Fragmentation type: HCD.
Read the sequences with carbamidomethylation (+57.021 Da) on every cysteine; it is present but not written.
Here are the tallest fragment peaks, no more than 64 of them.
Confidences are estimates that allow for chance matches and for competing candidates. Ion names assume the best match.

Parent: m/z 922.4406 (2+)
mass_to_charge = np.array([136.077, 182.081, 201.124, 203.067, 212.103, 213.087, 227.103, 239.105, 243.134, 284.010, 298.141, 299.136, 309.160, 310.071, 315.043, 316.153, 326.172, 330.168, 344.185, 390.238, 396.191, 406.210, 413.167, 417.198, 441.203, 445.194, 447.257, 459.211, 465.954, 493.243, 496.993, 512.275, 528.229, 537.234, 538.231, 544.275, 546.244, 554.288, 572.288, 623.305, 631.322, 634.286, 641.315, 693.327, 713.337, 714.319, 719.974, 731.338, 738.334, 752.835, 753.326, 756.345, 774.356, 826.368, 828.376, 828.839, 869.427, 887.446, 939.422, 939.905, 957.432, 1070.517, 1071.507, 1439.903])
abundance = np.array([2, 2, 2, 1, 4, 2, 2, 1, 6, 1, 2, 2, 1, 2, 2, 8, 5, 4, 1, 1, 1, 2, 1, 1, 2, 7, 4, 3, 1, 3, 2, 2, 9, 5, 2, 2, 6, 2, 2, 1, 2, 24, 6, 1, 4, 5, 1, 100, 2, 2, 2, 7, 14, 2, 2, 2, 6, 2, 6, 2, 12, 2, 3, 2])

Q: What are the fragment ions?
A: y1 at 182.081 | y2 at 239.105 | y5 at 537.234 | y6 at 634.286 | y7 at 731.338 | y9 at 957.432 | y10 at 1070.517 | b2 at 203.067 | b3 at 316.153 | b4 at 445.194 | b5 at 546.244 | b7 at 774.356 | b8 at 887.446 | y7-H2O at 713.337 | y7-NH3 at 714.319 | y9-H2O at 939.422 | b3-H2O at 298.141 | b5-H2O at 528.229 | b6-H2O at 641.315 | b7-H2O at 756.345 | b8-H2O at 869.427 | a4 at 417.198 | int. PN at 212.103 | int. PE at 227.103 | int. IE at 243.134 | int. PNS at 299.136 | int. PPN at 309.160 | int. DIP at 326.172 | int. TLD at 330.168 | int. IET at 344.185 | int. PPNS at 396.191 | int. PPPN at 406.210 | int. DIET at 459.211 | int. PPPNS at 493.243 | Imm-Y at 136.077

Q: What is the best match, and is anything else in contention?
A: SDIETLDIPEPPPNSGY
Confidence: secure, 99%

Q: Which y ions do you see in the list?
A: y1, y2, y5, y6, y7, y9 and y10.

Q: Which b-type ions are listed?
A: b2, b3, b4, b5, b7 and b8.

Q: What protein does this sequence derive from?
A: Ubiquitin domain-containing protein 2 (UBTD2, Q8WUN7), residues 134 to 150.

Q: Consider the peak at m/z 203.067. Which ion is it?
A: The signal at m/z 203.067 is annotated b2: the first 2 residues (SD), charge 1+.